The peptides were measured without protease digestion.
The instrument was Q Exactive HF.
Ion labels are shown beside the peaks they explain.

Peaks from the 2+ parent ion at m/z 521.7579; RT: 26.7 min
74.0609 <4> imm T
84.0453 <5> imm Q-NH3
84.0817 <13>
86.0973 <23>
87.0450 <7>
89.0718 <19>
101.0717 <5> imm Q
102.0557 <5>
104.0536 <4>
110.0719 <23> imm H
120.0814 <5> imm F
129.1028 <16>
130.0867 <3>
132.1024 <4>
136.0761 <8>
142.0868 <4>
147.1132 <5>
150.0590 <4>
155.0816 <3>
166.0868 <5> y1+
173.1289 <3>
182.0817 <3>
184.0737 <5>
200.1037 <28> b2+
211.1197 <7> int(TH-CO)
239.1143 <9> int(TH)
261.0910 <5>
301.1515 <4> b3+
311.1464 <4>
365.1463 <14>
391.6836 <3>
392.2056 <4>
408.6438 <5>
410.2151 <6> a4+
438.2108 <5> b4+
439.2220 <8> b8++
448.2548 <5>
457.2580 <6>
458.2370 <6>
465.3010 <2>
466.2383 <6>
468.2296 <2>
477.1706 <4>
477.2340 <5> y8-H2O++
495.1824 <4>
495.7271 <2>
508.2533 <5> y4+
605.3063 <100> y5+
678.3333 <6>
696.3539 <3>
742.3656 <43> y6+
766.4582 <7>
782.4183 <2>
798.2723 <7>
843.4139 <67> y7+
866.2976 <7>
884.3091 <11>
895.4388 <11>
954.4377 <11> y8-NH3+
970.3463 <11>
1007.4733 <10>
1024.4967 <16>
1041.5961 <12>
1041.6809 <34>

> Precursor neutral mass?
1041.501 Da = 2 × (m/z − 1.00728).

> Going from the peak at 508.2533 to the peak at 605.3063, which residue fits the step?
The gap comes to 97.0530. The residue that fits is proline (P), residue mass 97.0528.

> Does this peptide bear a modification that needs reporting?
None.

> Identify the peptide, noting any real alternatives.
1) AQTHPRADF: confident, 99%

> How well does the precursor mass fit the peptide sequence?
With a calculated m/z of 521.7569, the error comes to +2.0 ppm.

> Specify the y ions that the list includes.
y1, y4, y5, y6 and y7.

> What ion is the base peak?
Peak m/z 605.3063 -> y5+: the last 5 residues (PRADF), charge 1+.